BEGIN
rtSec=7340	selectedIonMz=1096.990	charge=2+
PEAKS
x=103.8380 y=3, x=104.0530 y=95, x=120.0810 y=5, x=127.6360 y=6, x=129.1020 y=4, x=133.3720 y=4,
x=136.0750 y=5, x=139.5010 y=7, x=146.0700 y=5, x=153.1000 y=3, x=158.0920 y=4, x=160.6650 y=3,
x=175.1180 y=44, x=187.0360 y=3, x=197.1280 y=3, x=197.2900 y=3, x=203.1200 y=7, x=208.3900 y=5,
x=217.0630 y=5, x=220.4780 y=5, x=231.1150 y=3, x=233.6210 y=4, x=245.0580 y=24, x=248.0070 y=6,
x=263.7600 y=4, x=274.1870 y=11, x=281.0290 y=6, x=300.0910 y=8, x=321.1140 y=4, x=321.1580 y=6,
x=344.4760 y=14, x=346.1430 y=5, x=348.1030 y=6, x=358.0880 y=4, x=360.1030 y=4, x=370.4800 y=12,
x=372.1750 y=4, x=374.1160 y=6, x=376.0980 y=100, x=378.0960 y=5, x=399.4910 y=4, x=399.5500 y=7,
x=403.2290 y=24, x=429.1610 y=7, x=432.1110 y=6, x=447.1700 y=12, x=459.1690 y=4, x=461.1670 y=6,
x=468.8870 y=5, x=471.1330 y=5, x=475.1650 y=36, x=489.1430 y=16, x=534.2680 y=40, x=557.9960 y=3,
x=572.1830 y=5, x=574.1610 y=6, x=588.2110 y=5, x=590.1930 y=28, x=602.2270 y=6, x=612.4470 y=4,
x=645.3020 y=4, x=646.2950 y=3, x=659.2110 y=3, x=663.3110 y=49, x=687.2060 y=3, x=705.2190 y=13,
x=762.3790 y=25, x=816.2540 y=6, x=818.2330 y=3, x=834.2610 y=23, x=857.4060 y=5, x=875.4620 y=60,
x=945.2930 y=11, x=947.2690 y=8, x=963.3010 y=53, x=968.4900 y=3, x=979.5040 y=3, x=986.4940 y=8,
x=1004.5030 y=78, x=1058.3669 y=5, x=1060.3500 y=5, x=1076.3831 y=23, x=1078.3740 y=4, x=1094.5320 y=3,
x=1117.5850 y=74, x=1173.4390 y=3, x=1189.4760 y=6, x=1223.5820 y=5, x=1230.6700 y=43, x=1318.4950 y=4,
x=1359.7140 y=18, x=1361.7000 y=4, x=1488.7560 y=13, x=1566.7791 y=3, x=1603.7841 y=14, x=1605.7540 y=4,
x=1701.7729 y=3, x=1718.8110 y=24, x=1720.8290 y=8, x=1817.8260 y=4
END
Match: [Delta:H(2)C(2)]-CDMVDDEELLELVEMEVR 90%
PTMs: an acetaldehyde adduct on the N-terminus
Monoisotopic mass: 2191.9687 Da
Explained intensity: 80%
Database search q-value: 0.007
Protein match: Elongation factor Tu (tufA, P0A6N3)
Neutral mass: 2191.965 Da
Residues the ladder does not order: C1-D2
Fragment annotation:
immonium M	104.0530
y1-17	158.0920
y1	175.1180
MV-28 internal	203.1200
a2	217.0630
MV internal	231.1150
b2	245.0580
y2	274.1870
DMV internal	346.1430
a3	348.1030
b3-18	358.0880
DDE internal	360.1030
EEL internal	372.1750
DEE internal	374.1160
b3	376.0980
y3	403.2290
a4	447.1700
VDDE internal	459.1690
DMVD internal	461.1670
b4	475.1650
DDEE internal	489.1430
y4	534.2680
b5-18	572.1830
b5	590.1930
y5-18	645.3020
y5	663.3110
b6-18	687.2060
b6	705.2190
y6	762.3790
b7-18	816.2540
b7	834.2610
y7	875.4620
b8-18	945.2930
b8	963.3010
y8-18	986.4940
y8	1004.5030
b9-18	1058.3669
b9	1076.3831
y9	1117.5850
b10	1189.4760
y10	1230.6700
y11	1359.7140
y12	1488.7560
y13	1603.7841
y14-17	1701.7729
y14	1718.8110

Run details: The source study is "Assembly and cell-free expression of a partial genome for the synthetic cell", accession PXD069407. Experimental condition: material: cell-free expression reaction (PURE system); time: 16 h at 37 °C; extract: tryptic digest. The protease used was trypsin. The instrument was Q Exactive.